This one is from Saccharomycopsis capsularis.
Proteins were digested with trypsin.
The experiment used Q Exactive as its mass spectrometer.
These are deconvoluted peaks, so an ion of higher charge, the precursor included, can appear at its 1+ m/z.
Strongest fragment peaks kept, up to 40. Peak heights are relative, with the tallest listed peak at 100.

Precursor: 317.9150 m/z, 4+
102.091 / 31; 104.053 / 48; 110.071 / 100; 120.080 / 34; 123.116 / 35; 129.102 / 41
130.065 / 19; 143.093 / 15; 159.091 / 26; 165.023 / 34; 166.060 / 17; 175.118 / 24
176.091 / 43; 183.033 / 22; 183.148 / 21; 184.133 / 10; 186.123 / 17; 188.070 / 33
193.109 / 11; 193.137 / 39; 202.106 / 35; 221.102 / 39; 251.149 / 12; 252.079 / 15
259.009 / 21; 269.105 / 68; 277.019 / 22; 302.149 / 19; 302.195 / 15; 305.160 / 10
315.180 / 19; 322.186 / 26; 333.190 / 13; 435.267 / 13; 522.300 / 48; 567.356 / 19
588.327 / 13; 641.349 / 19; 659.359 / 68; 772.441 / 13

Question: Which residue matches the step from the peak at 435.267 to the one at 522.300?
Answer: Peak-to-peak difference 87.033; matches serine (S), residue mass 87.032.

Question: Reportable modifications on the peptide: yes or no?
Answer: None.

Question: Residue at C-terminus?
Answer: R, that is, arginine.

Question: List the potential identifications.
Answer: MHMPLHSIFR [high]

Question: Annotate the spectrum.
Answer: y1+ (175.118); y2+ (322.186); y3+ (435.267); y4+ (522.300); y5+ (659.359); y6+ (772.441); b2+ (269.105); y2-NH3+ (305.160); y5-H2O+ (641.349); internal LH (251.149); imm M (104.053); imm H (110.071); imm F (120.080)

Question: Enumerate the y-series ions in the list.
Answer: y1, y2, y3, y4, y5 and y6.

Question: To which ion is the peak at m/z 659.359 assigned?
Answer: You are looking at y5+ at m/z 659.359, which corresponds to the last 5 residues (HSIFR), charge 1+.